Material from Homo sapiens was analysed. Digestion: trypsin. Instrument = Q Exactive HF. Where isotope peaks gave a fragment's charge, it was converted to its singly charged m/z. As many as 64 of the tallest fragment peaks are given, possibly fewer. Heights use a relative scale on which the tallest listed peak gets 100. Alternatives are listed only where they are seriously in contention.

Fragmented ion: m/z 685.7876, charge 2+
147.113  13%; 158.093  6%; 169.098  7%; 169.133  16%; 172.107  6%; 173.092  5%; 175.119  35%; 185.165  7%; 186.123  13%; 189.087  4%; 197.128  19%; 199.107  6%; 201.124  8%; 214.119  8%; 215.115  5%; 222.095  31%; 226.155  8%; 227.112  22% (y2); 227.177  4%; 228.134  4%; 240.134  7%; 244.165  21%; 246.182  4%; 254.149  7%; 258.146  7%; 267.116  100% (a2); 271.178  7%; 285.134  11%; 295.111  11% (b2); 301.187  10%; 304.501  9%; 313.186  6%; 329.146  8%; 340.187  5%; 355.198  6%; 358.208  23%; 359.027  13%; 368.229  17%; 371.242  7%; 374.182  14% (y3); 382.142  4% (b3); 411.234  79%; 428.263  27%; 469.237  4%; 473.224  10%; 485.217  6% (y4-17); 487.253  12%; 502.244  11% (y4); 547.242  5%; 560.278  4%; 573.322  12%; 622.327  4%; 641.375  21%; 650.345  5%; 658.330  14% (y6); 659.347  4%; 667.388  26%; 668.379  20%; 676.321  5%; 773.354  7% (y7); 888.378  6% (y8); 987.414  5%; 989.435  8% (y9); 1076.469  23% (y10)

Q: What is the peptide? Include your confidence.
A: MYSTDDGVQFHA
Assignment confidence: 99%
Lower-ranked matches: none

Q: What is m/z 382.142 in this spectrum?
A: m/z 382.142: b3, the first 3 residues (MYS), charge 1+.

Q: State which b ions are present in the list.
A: b2 and b3.

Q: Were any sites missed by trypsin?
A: It has none.